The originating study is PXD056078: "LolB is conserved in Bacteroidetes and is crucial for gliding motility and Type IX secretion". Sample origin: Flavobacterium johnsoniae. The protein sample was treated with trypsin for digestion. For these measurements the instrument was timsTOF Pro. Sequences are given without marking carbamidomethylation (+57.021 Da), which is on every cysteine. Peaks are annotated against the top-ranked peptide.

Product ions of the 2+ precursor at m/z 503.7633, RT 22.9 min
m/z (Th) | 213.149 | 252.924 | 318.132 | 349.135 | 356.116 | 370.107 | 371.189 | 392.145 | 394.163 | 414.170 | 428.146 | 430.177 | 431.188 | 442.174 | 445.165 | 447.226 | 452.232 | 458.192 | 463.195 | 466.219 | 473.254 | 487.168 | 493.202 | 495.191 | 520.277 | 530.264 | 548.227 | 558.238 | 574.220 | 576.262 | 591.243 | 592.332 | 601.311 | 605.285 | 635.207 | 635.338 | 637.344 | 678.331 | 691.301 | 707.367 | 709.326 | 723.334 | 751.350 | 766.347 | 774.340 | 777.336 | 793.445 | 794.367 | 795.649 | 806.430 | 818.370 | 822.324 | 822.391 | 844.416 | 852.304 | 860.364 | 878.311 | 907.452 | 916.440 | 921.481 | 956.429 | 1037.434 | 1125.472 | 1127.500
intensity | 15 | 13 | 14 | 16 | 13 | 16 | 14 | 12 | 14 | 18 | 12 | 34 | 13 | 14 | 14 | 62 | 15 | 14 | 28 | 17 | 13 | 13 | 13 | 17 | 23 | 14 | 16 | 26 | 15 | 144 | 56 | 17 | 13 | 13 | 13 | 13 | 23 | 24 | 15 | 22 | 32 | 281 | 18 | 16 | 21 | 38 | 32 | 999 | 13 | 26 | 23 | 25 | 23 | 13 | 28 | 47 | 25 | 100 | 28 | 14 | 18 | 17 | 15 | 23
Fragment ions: y5 (576.262), y6 +F (723.334), y7 +A (794.367), y8 +I (907.452), y7-NH3 (777.336)
Potential peptides: {"VIAFENEGK": "high, 99%"}
Modified residues: none; Molecular formula: C45H71N11O15; Theoretical neutral mass: 1005.5131 Da; Precursor error: -1.1 ppm; Backbone bonds with an ion: 4 of 8; Measured neutral mass: 1005.512 Da